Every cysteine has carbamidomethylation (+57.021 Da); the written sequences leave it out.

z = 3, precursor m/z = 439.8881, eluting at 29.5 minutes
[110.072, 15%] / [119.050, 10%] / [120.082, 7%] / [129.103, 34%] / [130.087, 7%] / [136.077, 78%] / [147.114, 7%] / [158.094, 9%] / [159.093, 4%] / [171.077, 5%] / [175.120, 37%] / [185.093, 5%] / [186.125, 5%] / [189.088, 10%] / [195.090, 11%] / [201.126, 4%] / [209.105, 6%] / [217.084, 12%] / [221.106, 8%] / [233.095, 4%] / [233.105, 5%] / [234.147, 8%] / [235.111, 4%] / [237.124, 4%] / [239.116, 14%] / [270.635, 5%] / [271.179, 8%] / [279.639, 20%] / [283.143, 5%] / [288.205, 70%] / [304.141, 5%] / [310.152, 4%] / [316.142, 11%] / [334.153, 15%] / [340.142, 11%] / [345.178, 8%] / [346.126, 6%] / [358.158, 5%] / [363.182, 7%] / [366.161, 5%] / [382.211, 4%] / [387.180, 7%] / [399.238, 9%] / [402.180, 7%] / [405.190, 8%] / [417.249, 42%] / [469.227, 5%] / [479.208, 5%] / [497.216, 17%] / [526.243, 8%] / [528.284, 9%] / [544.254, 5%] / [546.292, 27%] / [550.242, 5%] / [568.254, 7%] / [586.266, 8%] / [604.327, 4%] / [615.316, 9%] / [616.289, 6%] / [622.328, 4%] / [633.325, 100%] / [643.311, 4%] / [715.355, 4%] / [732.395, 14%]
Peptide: (+42.01)-AAHTYVSEELR (0.99)
Modified residues: acetylation on the N-terminus; Calculated mass: 1316.6361 Da; Precursor error: +4.8 ppm; Share of listed intensity explained: 64%; Protein match: 1-aminocyclopropane-1-carboxylate synthase-like protein 1 (ACCS, Q96QU6); Location: 387-397; Taxon: Homo sapiens; Observed mass: 1316.642 Da; Residues whose order the peaks leave open: A1-A2, H3-Y5
Peaks accounted for:
[110.072, 15%] <imm(H)> / [119.050, 10%] <unknown> / [120.082, 7%] <unknown> / [129.103, 34%] <unknown> / [130.087, 7%] <unknown> / [136.077, 78%] <imm(Y)> / [147.114, 7%] <unknown> / [158.094, 9%] <y_1-NH3> / [159.093, 4%] <unknown> / [171.077, 5%] <unknown> / [175.120, 37%] <y_1> / [185.093, 5%] <b_2> / [186.125, 5%] <unknown> / [189.088, 10%] <int(SE-CO)> / [195.090, 11%] <unknown> / [201.126, 4%] <unknown> / [209.105, 6%] <int(AH)> / [217.084, 12%] <int(SE)> / [221.106, 8%] <int(HT-H2O)> / [233.095, 4%] <unknown> / [233.105, 5%] <unknown> / [234.147, 8%] <unknown> / [235.111, 4%] <unknown> / [237.124, 4%] <unknown> / [239.116, 14%] <int(HT)> / [270.635, 5%] <unknown> / [271.179, 8%] <y_2-NH3> / [279.639, 20%] <unknown> / [283.143, 5%] <unknown> / [288.205, 70%] <y_2> / [304.141, 5%] <b_3-H2O> / [310.152, 4%] <int(AHT)> / [316.142, 11%] <unknown> / [334.153, 15%] <unknown> / [340.142, 11%] <unknown> / [345.178, 8%] <unknown> / [346.126, 6%] <int(SEE)> / [358.158, 5%] <unknown> / [363.182, 7%] <unknown> / [366.161, 5%] <unknown> / [382.211, 4%] <unknown> / [387.180, 7%] <unknown> / [399.238, 9%] <y_3-H2O> / [402.180, 7%] <int(HTY)> / [405.190, 8%] <b_4-H2O> / [417.249, 42%] <y_3> / [469.227, 5%] <unknown> / [479.208, 5%] <unknown> / [497.216, 17%] <unknown> / [526.243, 8%] <unknown> / [528.284, 9%] <y_4-H2O> / [544.254, 5%] <unknown> / [546.292, 27%] <y_4> / [550.242, 5%] <unknown> / [568.254, 7%] <b_5-H2O> / [586.266, 8%] <b_5> / [604.327, 4%] <unknown> / [615.316, 9%] <y_5-H2O> / [616.289, 6%] <unknown> / [622.328, 4%] <unknown> / [633.325, 100%] <y_5> / [643.311, 4%] <unknown> / [715.355, 4%] <unknown> / [732.395, 14%] <y_6>

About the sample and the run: The sample under study is from Homo sapiens. The proteins had been digested by trypsin. Tandem mass spectra were obtained by HCD.